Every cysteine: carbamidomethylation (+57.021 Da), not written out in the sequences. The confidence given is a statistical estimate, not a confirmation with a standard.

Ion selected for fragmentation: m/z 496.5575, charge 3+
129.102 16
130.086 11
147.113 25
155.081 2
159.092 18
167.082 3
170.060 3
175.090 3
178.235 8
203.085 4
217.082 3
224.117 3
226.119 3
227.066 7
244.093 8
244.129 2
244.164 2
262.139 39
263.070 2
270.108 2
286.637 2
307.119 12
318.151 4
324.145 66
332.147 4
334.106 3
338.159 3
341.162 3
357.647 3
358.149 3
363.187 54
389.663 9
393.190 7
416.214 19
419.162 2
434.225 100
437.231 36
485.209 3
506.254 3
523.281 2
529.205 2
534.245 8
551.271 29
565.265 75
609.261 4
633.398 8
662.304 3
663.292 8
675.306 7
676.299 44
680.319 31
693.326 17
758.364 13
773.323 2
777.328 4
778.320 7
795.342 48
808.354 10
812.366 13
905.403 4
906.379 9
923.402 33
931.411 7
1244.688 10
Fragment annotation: y1 +K 147.113; y2 +D 262.139; y3 +T 363.187; y4 +A 434.225; y5 +M 565.265; y6 +Q 693.326; y7 +D 808.354; b2 +WH 324.145; b3 +L 437.231; b4 +N 551.271; b5 +E 680.319; b6 +D 795.342; b7 +Q 923.402; y1-H2O 129.102; y1-NH3 130.086; y2-H2O 244.129; y4-H2O 416.214; y6-H2O 675.306; y6-NH3 676.299; y6-H2O++ 338.159; b4-NH3 534.245; b5-H2O 662.304; b5-NH3 663.292; b5-NH3++ 332.147; b6-H2O 777.328; b6-NH3 778.320; b6-NH3++ 389.663; b7-NH3 906.379; a4 523.281; internal-MA-CO 175.090; internal-MA 203.085; internal-TD 217.082; internal-NE 244.093; internal-MATD 419.162; imm(W) 159.092
Putative peptide: WHLNEDQMATDK
Probability: 99%
Molecular formula: C63H94N18O22S
Error: -0.3 ppm
Explained intensity: 84%
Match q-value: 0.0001
Precursor neutral mass: 1486.651 Da

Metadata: Organisms in this study: Spodoptera frugiperda and Trichoplusia ni. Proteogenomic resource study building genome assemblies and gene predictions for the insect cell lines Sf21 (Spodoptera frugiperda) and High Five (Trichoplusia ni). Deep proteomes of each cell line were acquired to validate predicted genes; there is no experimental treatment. Sample conditions: strain: High Five; material: cells; extract: tryptic peptides, high pH reversed-phase prefractionated; method: MaxQuant Andromeda peak list, HCD FTMS. Proteins were cut into peptides with trypsin. The software merged each recognised isotope cluster into one peak at charge 1.